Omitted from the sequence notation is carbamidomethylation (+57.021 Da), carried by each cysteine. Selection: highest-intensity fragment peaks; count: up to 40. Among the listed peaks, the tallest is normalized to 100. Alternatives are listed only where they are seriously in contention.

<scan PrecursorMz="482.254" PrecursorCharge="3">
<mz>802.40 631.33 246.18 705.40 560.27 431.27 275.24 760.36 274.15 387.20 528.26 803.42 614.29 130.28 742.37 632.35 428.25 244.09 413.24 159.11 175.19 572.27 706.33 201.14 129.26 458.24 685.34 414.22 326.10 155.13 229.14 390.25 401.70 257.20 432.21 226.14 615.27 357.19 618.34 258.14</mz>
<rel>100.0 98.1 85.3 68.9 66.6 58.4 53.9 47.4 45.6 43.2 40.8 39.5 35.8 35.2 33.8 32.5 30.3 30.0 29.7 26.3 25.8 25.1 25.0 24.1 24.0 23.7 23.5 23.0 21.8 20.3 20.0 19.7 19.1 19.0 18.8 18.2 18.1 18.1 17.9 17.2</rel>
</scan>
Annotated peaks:
246.18 → a2
257.20 → y2-H2O
274.15 → b2
275.24 → y2
387.20 → b3
390.25 → y3
401.70 → y7^2+
458.24 → b4
528.26 → b10^2+
572.27 → b5
618.34 → y5
705.40 → y6
706.33 → y6 isotope
802.40 → y7
803.42 → y7 isotope
Candidate: CLLANAPSEVDKK
Probability correct: 99%
PTMs: only the fixed ones; Chemical formula: C61H105N17O21S; Calculated monoisotopic mass: 1443.7392 Da; Share of listed intensity explained: 44%; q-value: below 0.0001; Protein match: Aspartate--tRNA(Asp/Asn) ligase (aspS, Q112K0); Location: 568-580; Taxon: Trichodesmium erythraeum; Precursor neutral mass: 1443.740 Da; Residues whose order the peaks leave open: C1-L2, E9-V10

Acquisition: The material is from Trichodesmium erythraeum IMS101. Sample details: strain: IMS101. Digested with trypsin. MS instrument: Orbitrap Fusion. Fragments were measured at unit resolution, so match them within 0.5 m/z.